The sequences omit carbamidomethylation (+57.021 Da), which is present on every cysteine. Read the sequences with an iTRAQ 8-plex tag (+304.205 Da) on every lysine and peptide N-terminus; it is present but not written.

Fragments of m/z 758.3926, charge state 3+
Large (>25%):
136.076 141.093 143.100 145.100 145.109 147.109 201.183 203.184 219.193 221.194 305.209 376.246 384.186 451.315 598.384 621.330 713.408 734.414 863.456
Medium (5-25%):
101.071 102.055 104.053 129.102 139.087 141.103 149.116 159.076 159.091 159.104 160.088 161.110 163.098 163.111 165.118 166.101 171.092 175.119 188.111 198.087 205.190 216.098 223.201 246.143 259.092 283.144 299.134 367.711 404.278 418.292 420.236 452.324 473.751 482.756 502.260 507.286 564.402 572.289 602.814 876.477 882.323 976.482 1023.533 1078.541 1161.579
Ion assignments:
y1	451.315
y2	598.384
y3	713.408
y4	876.477
y5	1023.533
b1	376.246
b2	507.286
b3	621.330
b4	734.414
b5	863.456
b8	1078.541
b9-H2O	1161.579
int TGG-H2O	198.087
int TGG	216.098
Imm-E	102.055
Imm-M	104.053
Imm-Y	136.076
whole tag	305.209
Sequences that fit:
* AMNLETGGTAFYDFK, confident, 99%
PTMs: only the fixed ones
Molecular formula: C89[13C]14H157N23[15N]2O30S
Monoisotopic mass: 2272.1659 Da
Error: -4.4 ppm
Bonds covered: 11 of 14
Species: Microcystis aeruginosa
Measured neutral mass: 2272.156 Da
Residues whose order the peaks leave open: T6-G8, T9-A10

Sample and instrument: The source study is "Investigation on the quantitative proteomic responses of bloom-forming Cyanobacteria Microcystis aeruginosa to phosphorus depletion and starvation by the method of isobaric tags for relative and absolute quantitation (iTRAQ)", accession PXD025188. The sample is from Microcystis aeruginosa. Cells ground in liquid nitrogen, TCA/acetone precipitation, SDT lysis, FASP trypsin digestion, 8-plex iTRAQ labelling, pooled, SCX fractionation into 15 fractions, C18 nanoLC-MS/MS (60 min) on Q Exactive, positive mode, top-10 HCD. Enzymatic digestion was performed using trypsin. Instrument = Q Exactive HF; fragmentation = HCD.